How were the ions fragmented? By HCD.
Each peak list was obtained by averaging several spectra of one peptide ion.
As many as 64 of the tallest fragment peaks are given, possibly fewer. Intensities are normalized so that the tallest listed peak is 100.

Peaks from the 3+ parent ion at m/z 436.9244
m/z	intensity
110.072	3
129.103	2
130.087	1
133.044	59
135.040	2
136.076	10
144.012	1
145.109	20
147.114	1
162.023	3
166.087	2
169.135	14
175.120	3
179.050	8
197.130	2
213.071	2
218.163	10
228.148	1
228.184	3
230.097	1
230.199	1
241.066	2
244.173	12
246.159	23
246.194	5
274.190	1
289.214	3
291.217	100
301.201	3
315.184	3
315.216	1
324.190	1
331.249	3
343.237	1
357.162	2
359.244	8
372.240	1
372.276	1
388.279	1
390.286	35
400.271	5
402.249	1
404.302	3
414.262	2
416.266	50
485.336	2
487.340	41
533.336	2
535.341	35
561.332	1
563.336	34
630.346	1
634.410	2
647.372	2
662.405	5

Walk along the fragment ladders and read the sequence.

Precursor m/z 436.9244 at 3+ works out to 1307.751 Da neutral mass.

y series, reading in from the C-terminus, initial value water plus a proton (19.018):
y1 291.217: +272.199 = K(+144.10)
y2 390.286: +99.069 = V
y3 487.340: +97.054 = P
y 647.372: +160.032 = a gap consistent with C + G
From the last y ion to the whole peptide (MH+): 661.39 = an open gap

The b-ion series, read from the N-terminus, with a start of 1.007 (one proton):
b1 246.159: +245.152 = T with the terminal +144.10
b2 359.244: +113.085 = L/I
b3 416.266: +57.022 = G
b4 563.336: +147.070 = F
b5 662.405: +99.069 = V

That gives (+144.10)-TLGFV(160.032 Da)PVK(+144.10); these steps do not settle the rest. Mass does not tell L from I, so L stands for either.

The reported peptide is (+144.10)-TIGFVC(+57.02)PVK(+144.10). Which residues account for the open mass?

C(+57.02) weighs 160.031, for the gap of 160.032.
The peptide's calculated mass is 1307.752 Da.

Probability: 99%
Annotated peaks:
m/z 133.044: immonium C(cam)
m/z 145.109: whole tag
m/z 169.135: internal-PV-28
m/z 197.130: internal-PV
m/z 218.163: a1
m/z 244.173: y3^2+
m/z 246.159: b1
m/z 274.190: y1-17
m/z 291.217: y1
m/z 324.190: y4^2+
m/z 331.249: a2
m/z 357.162: internal-VC(+57.02)P
m/z 359.244: b2
m/z 372.276: y2-18
m/z 390.286: y2
m/z 416.266: b3
m/z 487.340: y3
m/z 535.341: a4
m/z 563.336: b4
m/z 630.346: y4-17
m/z 634.410: a5
m/z 647.372: y4
m/z 662.405: b5